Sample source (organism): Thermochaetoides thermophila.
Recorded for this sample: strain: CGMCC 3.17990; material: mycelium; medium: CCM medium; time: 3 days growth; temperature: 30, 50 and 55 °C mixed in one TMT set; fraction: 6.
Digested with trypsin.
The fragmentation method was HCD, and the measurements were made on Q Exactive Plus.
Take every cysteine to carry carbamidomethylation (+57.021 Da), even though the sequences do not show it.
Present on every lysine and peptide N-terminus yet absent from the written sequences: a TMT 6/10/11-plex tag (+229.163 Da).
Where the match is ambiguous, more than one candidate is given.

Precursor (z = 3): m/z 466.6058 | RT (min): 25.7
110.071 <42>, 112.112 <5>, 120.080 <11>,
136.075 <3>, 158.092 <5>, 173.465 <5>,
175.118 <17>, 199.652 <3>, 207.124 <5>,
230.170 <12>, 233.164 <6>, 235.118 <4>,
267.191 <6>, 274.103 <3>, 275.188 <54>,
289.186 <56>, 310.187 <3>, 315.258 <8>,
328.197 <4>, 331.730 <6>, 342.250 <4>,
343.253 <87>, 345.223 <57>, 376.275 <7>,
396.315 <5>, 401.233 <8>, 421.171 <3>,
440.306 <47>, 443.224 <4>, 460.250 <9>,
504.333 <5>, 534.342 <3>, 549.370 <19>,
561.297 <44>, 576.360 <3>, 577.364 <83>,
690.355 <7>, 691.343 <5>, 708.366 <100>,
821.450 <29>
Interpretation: LPHIFTN[Deamidated]GLR
Estimated confidence: 0.99
Alternative assignments: none found
Elemental formula: C62[13C]4H105N16[15N]O16; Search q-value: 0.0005; Protein: AB hydrolase-1 domain-containing protein (CTHT_0007740, G0RYS6); Precursor neutral mass: 1396.796 Da; Order not fixed by the main ion series: G8-L9
Explained peaks:
  110.071 imm. H
  120.080 imm. F
  158.092 y1-NH3
  175.118 y1
  207.124 internal PH-CO
  230.170 tag ion
  235.118 internal PH
  274.103 internal TN[Deamidated]G
  289.186 b3++
  315.258 a1
  328.197 y3-NH3
  343.253 b1
  345.223 y3
  421.171 internal FTN[Deamidated]G
  440.306 b2
  443.224 y4-NH3
  460.250 y4
  549.370 a3
  561.297 y5
  577.364 b3
  690.355 y6-H2O
  691.343 y6-NH3
  708.366 y6
  821.450 y7